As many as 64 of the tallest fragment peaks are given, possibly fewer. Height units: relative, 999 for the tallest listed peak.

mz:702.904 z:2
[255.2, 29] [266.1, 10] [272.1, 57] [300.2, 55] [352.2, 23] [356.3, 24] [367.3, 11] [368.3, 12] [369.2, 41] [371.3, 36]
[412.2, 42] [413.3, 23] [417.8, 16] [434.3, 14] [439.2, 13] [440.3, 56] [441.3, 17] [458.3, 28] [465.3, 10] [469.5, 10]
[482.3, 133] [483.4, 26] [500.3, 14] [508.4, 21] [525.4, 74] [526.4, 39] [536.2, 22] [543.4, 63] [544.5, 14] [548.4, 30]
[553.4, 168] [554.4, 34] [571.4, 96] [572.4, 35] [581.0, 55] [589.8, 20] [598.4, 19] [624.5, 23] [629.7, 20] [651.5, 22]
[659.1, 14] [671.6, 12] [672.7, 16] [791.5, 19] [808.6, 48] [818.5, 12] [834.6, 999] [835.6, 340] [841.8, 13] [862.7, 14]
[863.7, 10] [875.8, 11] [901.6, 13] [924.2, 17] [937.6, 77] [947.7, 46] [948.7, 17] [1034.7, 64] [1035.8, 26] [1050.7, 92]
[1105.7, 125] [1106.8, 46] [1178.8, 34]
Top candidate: WLASIPLVIHQQ (very high)
Elemental formula: C67H105N17O16 | Calculated mass: 1403.7925 Da | Matched intensity: 70% | Bonds covered: 8 of 11 | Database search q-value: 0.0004 | From protein: Uncharacterized protein (mhp493, Q600G2) | Neutral mass: 1403.793 Da | Termini: one end was not made by the enzyme | Residues whose order the peaks leave open: W1-L2, H10-Q12
Matched peaks: y3 412.2 | y4 525.4 | y5 624.5 | y6++ 369.2 | y7 834.6 | y8 947.7 | y9 1034.7 | y10 1105.7 | b2 300.2 | b3 371.3 | b4 458.3 | b5 571.4 | y4-NH3 508.4 | b4-H2O 440.3 | b5-H2O 553.4 | a5 543.4 | b4-H2O M+1 441.3 | b5-H2O M+1 554.4 | b5 M+1 572.4 | y7 M+1 835.6 | y8 M+1 948.7 | y9 M+1 1035.8 | y10 M+1 1106.8

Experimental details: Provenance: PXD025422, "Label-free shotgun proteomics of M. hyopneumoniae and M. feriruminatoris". Species listed for the study: Mesomycoplasma hyopneumoniae 232 and Mycoplasma feriruminatoris. Whole-proteome label-free shotgun comparison of a slow-growing mycoplasma (M. hyopneumoniae) and a fast-growing one (M. feriruminatoris) to study proteome features linked to growth rate. Cells of each species were grown in their own medium, lysed with urea or SDS buffer, with two biological replicates per condition and species. Recorded for this sample: strain: 232; material: cells; medium: Hayflick medium without glucose with 0.5% sodium pyruvate; time: 48 h growth. Peptides were generated by digestion with trypsin. Acquisition details: instrument LTQ Orbitrap Velos, fragmentation CID. Fragment masses are of low resolution, good to about 0.5 m/z.